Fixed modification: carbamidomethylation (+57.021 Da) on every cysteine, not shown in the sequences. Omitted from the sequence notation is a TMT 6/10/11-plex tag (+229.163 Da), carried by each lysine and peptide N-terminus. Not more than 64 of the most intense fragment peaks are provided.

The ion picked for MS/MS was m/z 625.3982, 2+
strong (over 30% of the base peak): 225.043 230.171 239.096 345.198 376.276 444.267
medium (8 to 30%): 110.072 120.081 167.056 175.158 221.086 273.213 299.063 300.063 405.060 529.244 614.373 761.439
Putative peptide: DVLGFLK (confidence 99%)
Modifications: only the fixed ones
Precursor error: -2.3 ppm
Matched intensity: 50%
Cleavages seen: 5 of 6
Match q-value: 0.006
Protein: 26S proteasome non-ATPase regulatory subunit 13 (psmd13, Q7ZU69)
Protein positions: 3-9
Species: Danio rerio
Stretches of unproven order: L3-G4
Annotated peaks: 345.198 [b1] | 230.171 [intact tag] | 376.276 [y1] | 444.267 [b2] | 614.373 [b4] | 120.081 [imm. F] | 761.439 [b5]

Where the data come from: Species sampled: Danio rerio. Tissue homogenized in urea/thiourea/CHAPS/TEAB; TCEP reduction, iodoacetamide alkylation, overnight trypsin digestion; TMT-6plex labelling and pooling; nanoLC gradient 5–95% acetonitrile, data-dependent acquisition on Q Exactive. Conditions of this sample: material: testis; time: 21 days exposure. The digesting enzyme was trypsin. Analysis was carried out on Q Exactive.